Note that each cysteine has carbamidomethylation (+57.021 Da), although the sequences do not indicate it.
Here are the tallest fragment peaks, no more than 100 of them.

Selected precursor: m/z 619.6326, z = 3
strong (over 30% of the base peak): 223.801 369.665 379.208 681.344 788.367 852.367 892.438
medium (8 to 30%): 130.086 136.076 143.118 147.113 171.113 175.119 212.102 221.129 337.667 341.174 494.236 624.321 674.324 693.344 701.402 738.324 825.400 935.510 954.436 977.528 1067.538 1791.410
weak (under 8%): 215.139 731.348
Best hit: RAQGGPGGPGGLGGPM[+15.9949]DFGR
Match probability: 0.90
Alternatives: none
Chemical formula: C77H121N27O25S | Monoisotopic mass: 1855.8748 Da | Mass error: +0.6 ppm | Intensity explained: 66% | Backbone bonds with an ion: 8 of 19 | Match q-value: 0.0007 | Protein match: AAA+ ATPase domain-containing protein (KK1_019418, A0A151TCM8) | Residues: 222-241
Peaks accounted for:
mz,ion
175.119,y1
379.208,y3
494.236,y4
738.324,y6
369.665,y6++
852.367,y8
624.321,b7
681.344,b8
341.174,b8++
892.438,b11
674.324,y6-CH4SO
337.667,y6-CH4SO++
731.348,y7-CH4SO
788.367,y8-CH4SO
143.118,int(GL-CO)
171.113,int(GL)
212.102,int(GGP)

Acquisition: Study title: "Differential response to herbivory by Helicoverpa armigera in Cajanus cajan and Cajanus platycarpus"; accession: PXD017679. Sample from Cajanus cajan. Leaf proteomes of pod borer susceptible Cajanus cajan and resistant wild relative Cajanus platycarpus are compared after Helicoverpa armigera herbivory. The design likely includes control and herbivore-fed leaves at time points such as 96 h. The sample: material: leaf. Proteins were subjected to digestion with trypsin. Which instrument? Q Exactive HF.